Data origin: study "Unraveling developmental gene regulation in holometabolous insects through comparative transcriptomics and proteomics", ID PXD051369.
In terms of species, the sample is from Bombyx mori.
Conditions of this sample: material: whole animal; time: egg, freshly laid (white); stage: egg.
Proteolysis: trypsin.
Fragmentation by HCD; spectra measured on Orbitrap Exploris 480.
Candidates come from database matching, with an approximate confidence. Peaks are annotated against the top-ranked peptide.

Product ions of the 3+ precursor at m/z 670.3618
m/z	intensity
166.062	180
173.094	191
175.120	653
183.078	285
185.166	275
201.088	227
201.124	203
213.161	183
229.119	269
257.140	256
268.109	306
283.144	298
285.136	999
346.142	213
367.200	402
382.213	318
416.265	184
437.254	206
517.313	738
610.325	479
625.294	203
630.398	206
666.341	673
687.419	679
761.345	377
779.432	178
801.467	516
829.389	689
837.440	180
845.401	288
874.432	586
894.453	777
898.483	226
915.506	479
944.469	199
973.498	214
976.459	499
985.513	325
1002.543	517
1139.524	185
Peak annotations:
- 175.120: y1
- 416.265: y3
- 517.313: y4
- 630.398: y5
- 687.419: y6
- 801.467: y7
- 915.506: y8
- 1002.543: y9
- 285.136: b2
- 666.341: b7
- 779.432: b8
- 894.453: b9
- 898.483: y8-NH3
- 985.513: y9-NH3
- 257.140: a2
- 185.166: internal-VL-CO
- 201.124: internal-LS
- 213.161: internal-VL
- 229.119: internal-LD
- 283.144: internal-PAGG
- 382.213: internal-PAGGV
Peptide candidates:
1. FHPAGGVLDLSNNGLTQLR (0.99)
PTMs: none
Matched intensity: 60%
Bonds covered: 12 of 18
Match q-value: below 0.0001
Source protein: Uncharacterized protein (A0A8R1WG48)
Position in protein: 451-469
Species: Bombyx mori
Neutral mass: 2008.064 Da
Residues whose order the peaks leave open: F1-H2, P3-V7, Q17-L18